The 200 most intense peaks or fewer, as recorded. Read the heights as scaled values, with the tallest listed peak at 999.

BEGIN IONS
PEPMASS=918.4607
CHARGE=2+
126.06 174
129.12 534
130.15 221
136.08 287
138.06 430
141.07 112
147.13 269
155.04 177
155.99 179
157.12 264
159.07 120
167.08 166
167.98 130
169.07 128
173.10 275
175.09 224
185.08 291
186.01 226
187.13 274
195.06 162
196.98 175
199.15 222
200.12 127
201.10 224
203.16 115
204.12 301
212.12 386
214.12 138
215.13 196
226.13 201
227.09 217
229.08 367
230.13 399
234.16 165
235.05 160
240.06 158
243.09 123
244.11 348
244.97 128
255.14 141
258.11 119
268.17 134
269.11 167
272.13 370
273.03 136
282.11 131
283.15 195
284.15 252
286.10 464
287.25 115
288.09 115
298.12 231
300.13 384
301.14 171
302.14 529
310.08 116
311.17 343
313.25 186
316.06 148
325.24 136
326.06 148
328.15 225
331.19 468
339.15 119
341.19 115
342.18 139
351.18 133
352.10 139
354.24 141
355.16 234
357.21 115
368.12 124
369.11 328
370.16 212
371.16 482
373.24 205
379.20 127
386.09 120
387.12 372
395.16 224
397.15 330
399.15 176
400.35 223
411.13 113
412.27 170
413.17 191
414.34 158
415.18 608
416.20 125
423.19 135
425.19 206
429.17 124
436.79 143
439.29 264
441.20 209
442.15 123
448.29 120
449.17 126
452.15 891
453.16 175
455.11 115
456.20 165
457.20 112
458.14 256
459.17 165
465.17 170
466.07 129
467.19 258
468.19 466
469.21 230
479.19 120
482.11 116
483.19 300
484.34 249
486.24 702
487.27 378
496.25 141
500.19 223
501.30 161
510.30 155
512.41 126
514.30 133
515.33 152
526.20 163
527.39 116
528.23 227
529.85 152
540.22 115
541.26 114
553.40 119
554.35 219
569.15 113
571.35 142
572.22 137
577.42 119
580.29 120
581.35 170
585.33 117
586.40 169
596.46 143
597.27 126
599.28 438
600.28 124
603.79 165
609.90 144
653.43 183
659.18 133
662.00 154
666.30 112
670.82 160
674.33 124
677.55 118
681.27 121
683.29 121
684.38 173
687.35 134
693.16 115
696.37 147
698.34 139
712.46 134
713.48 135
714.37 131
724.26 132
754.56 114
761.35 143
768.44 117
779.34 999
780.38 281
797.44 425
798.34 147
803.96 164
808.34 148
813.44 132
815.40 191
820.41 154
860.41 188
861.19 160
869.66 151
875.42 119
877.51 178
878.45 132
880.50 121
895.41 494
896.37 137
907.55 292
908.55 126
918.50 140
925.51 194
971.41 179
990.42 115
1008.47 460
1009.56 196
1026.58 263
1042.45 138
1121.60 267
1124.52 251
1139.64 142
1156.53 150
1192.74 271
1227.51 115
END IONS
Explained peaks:
| m/z | ion |
|---|---|
| 147.13 | y1 +K |
| 234.16 | y2 +S |
| 331.19 | y3 +P |
| 798.34 | y7 |
| 895.41 | y8 +P |
| 1124.52 | y10 +TK |
| 229.08 | b2 +LD |
| 286.10 | b3 +G |
| 415.18 | b4 +E |
| 528.23 | b5 +L |
| 599.28 | b6 +A |
| 712.46 | b7 +I |
| 813.44 | b8 +T |
| 129.12 | y1-H2O |
| 797.44 | y8-H3PO4 |
| 925.51 | y9-H3PO4 |
| 1026.58 | y10-H3PO4 |
| 1139.64 | y11-H3PO4 |
| 397.15 | b4-H2O |
| 201.10 | a2 |
| 258.11 | a3 |
| 387.12 | a4 |
| 684.38 | y6 or a7 |
| 416.20 | b4 M+1 |
| 600.28 | b6 M+1 |
| 896.37 | y8 M+1 |
Best candidate: LDGELAITKPNVSS(ph)PSK
Probability: 95%
Modifications: phosphorylation on S14; Chemical formula: C76H131N20O30P; Bonds covered: 12 of 16; Protein's organism: Mus musculus; Precursor neutral mass: 1834.907 Da; Order not shown by the fragments: L1-D2, N11-S14

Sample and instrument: Taxonomy: Mus musculus. The peptides were measured on Orbitrap Fusion Lumos. Fragment m/z values are accurate only to about 0.5.